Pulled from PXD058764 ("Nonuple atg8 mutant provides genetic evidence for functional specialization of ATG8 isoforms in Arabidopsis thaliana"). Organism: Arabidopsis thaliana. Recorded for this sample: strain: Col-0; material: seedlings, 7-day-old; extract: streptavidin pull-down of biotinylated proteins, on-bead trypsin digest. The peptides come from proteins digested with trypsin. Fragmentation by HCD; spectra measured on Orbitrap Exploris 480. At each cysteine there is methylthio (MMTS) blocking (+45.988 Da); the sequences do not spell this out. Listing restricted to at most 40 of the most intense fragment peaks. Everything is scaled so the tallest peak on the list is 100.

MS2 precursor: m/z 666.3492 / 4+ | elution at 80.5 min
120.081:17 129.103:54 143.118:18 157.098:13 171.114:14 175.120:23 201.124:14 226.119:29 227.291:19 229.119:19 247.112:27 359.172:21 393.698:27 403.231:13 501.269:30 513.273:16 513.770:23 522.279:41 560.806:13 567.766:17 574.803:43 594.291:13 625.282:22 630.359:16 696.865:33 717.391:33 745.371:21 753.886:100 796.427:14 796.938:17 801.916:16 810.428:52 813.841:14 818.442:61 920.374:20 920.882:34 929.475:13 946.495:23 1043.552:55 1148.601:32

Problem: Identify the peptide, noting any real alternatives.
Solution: QNRPITGPHFPFNLPQTSNLVER
Match confidence: firm
Alternative assignments: none close

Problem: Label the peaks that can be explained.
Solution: imm. F at 120.081; y1 at 175.120; int VE-CO at 201.124; int PQ at 226.119; int VE at 229.119; int PFN at 359.172; y3 at 403.231; b9++ at 501.269; y9-H2O++ at 513.273; y9-NH3++ at 513.770; y9++ at 522.279; b10++ at 574.803; y5 at 630.359; b12++ at 696.865; y6 at 717.391; b13-NH3++ at 745.371; b13++ at 753.886; b14-NH3++ at 801.916; b14++ at 810.428; y7 at 818.442; y8-NH3 at 929.475; y8 at 946.495; y9 at 1043.552; b10 at 1148.601